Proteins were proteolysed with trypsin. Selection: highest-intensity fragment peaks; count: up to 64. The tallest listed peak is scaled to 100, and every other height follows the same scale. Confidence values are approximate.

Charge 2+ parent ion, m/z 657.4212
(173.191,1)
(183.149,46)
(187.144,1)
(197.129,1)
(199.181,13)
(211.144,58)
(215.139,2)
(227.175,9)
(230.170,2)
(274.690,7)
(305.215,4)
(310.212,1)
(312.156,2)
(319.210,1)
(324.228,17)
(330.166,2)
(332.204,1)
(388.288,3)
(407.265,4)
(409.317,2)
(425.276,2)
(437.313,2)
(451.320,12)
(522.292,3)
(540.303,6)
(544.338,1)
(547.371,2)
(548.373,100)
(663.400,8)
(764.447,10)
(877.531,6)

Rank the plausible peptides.
IIPLLTDPK[+304.2071]
Confidence in the match: 99%
Competing matches: none in contention

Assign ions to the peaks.
int IP-28 183.149, int LT-28 187.144, int LT-18 197.129, a2 199.181, int IP 211.144, int LT 215.139, b2 227.175, intact tag 305.215, int LTD-18 312.156, b3 324.228, int LTD 330.166, a4 409.317, int PLLT 425.276, b4 437.313, y1 451.320, int PLLTD 540.303, y7(2+) 544.338, y2 548.373, y3 663.400, y4 764.447, y5 877.531

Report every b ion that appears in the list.
b2, b3 and b4.